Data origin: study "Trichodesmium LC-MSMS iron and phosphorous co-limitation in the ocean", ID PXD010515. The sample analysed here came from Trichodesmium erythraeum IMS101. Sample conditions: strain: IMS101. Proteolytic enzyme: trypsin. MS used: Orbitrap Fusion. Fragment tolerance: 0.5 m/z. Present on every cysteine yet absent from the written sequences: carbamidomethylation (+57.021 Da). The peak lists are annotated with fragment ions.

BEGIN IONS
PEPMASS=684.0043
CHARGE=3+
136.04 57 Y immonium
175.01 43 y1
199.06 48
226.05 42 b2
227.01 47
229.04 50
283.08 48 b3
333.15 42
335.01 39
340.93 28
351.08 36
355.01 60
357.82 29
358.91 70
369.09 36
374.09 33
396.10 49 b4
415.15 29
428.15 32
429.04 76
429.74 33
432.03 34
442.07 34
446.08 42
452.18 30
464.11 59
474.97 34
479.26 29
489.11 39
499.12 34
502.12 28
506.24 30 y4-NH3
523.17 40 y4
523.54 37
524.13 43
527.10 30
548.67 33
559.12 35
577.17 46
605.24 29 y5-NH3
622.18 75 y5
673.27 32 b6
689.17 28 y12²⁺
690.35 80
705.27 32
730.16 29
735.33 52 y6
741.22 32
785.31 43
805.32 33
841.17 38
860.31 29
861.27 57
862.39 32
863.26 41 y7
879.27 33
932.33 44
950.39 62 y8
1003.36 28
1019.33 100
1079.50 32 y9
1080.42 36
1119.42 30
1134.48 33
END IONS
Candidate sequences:
#1 [-17.0265]-QNGINYNALESQIVNSFR (confidence 99%)
Mods: cyclisation to pyroglutamate on the N-terminus
Elemental formula: C89H136N26O30
Monoisotopic mass: 2048.9916 Da
Error: -0.2 ppm
Share of listed intensity explained: 25%
Source protein: peptidylprolyl isomerase (Tery_3559, Q10YN0)
Residues the ladder does not order: Q1-N2, N5-Y6, N7-L9, N15-F17